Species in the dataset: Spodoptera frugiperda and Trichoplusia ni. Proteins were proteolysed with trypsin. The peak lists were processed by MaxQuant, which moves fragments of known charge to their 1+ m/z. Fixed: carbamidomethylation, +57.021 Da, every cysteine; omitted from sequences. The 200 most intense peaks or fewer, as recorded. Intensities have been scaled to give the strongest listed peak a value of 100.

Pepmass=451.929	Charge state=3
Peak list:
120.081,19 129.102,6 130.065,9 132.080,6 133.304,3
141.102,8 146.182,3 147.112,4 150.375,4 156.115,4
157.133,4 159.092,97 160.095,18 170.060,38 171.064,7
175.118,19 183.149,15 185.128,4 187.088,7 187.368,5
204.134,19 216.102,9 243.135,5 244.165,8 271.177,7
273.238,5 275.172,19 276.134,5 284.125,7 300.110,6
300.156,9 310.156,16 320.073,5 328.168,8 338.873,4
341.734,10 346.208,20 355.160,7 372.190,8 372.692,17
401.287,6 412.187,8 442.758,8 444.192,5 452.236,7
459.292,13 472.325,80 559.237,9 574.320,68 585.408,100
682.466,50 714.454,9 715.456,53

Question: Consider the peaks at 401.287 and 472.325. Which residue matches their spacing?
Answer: Gap 71.038: alanine (A), residue mass 71.037.

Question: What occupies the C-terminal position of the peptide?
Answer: It is arginine (R).

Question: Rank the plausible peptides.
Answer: ETAAGELPLALLR
Estimated confidence: firm, 99%

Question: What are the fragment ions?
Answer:
y1 175.12
y3 401.29
y4 472.33
y5 585.41
y6 682.47
y6++ 341.73
b6 559.24
y2-NH3 271.18
b3-H2O 284.13
b4-H2O 355.16
b5-H2O 412.19
int GEL 300.16

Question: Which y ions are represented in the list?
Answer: y1, y3, y4, y5 and y6.